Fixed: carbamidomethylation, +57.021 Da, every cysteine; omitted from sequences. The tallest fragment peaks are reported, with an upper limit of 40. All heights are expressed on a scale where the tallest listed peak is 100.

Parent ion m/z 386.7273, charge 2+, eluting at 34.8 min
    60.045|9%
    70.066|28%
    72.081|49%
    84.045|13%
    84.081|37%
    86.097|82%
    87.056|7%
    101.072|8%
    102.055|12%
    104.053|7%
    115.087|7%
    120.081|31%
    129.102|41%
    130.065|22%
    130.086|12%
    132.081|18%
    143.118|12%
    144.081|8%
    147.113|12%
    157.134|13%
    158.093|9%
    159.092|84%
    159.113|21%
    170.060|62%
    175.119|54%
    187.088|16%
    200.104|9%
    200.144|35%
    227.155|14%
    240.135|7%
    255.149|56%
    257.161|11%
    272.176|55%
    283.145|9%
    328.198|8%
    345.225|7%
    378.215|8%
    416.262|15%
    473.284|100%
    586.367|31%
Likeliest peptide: WLGAAVR
Chance of being right: 0.99
Not ruled out: nothing close
Molecular formula: C36H57N11O8; Precursor error: +1.1 ppm; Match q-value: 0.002; Neutral mass: 771.440 Da; Order not fixed by the main ion series: A5-V6
Fragment ions: imm V at 72.081; imm L/I at 86.097; y1-NH3 at 158.093; imm W at 159.092; y1 at 175.119; int. GAA at 200.104; y2-NH3 at 257.161; a2 at 272.176; y3-NH3 at 328.198; y3 at 345.225; p-NH3++ at 378.215; y4 at 416.262; y5 at 473.284; y6 at 586.367

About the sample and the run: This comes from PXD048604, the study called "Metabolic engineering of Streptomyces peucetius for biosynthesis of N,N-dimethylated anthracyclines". The sample under study is from Streptomyces peucetius subsp. caesius. The protein sample was treated with trypsin for digestion. Spectra from Q Exactive HF, fragmentation method HCD.